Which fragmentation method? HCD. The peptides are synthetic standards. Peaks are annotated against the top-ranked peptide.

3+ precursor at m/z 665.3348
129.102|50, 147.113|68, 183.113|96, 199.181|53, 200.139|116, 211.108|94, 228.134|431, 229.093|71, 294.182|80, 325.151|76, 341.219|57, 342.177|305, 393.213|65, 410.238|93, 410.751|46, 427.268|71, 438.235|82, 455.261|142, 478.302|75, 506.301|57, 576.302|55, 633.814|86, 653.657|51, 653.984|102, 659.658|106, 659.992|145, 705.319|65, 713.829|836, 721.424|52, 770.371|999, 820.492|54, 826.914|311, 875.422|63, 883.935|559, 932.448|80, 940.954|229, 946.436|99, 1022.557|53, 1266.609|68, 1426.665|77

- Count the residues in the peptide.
  Its length is 17 residues.

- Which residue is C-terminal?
  Lysine, written K.

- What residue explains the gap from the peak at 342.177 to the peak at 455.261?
  A residue mass of 113.084, that of leucine or isoleucine (L/I), matches the observed gap of 113.084.

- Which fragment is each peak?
  y1 +K (147.113), y2 +F (294.182), y3²⁺ +A (183.113), y4 +L (478.302), y6 +KD (721.424), y7 +V (820.492), y7²⁺ (410.751), y9 +SD (1022.557), y10²⁺ +E (576.302), y11²⁺ +D (633.814), y12 +C[Carbamidomethyl] (1426.665), y12²⁺ (713.829), y13²⁺ +I (770.371), y14²⁺ +L (826.914), y15²⁺ +N (883.935), y16²⁺ +N (940.954), b2 +LN (228.134), b3 +N (342.177), b4 +L (455.261), y1-H2O (129.102), y12-NH3²⁺ (705.319), y15-NH3²⁺ (875.422), y16-NH3²⁺ (932.448), b2-NH3 (211.108), b3-NH3 (325.151), b4-NH3 (438.235), a2 (200.139), a4 (427.268), parent-NH3³⁺ (659.658), int(NN) (229.093), int(NLI) (341.219), parent-NH3³⁺ iso1 (659.992)

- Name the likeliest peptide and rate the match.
  LNNLIC[Carbamidomethyl]DESDVKDLAFK (confident)

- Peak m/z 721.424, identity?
  m/z 721.424, ion y6, the last 6 residues (KDLAFK), charge 1+.

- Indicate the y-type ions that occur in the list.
  y1, y2, y3, y4, y6, y7, y9, y10, y11, y12, y13, y14, y15 and y16.